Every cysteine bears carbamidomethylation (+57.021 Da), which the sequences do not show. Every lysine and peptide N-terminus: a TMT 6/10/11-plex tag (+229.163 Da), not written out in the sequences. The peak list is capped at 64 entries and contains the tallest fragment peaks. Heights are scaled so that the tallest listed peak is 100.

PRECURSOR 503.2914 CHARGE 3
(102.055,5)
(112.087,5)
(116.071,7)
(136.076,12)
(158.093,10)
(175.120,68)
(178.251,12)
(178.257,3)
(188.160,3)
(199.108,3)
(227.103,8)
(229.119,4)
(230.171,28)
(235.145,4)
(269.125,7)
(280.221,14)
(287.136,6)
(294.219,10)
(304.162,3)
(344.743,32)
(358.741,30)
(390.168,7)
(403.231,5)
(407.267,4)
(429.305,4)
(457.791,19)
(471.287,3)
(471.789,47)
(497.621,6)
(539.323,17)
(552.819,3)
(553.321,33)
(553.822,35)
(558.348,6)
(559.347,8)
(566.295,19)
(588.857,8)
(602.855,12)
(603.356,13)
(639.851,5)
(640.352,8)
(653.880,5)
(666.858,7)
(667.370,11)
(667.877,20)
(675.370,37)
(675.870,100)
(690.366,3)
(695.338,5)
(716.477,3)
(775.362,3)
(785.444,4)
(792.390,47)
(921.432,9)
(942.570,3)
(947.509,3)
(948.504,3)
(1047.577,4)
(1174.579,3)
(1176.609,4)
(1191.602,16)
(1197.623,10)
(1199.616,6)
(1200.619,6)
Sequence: KEPQ[Deamidated]YVER (secure)
Precursor mass error: +5.0 ppm; Bond coverage: 7 of 7; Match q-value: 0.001; Neutral mass: 1506.852 Da; Order taken from the database: none
Peak assignments:
* 102.055 = immonium E
* 112.087 = immonium R-NH3
* 136.076 = immonium Y
* 158.093 = y1-NH3
* 175.120 = y1
* 199.108 = internal-EP-CO
* 227.103 = internal-EP
* 229.119 = internal-VE
* 230.171 = tag ion
* 287.136 = y2-NH3
* 294.219 = b1++
* 304.162 = y2
* 358.741 = b2++
* 390.168 = internal-PQ[Deamidated]Y
* 403.231 = y3
* 407.267 = b3++
* 471.789 = b4++
* 553.321 = b5++
* 553.822 = b5++ 13C
* 566.295 = y4
* 602.855 = b6++
* 603.356 = b6++ 13C
* 667.370 = b7++
* 695.338 = y5
* 716.477 = b2
* 775.362 = y6-NH3
* 792.390 = y6
* 921.432 = y7
* 942.570 = b4

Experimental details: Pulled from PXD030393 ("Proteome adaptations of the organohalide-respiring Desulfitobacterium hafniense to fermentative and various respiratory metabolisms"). Organism(s): Desulfitobacterium hafniense DCB-2. Enzymatic digestion was performed using trypsin. Acquisition: HCD on Orbitrap Fusion Lumos.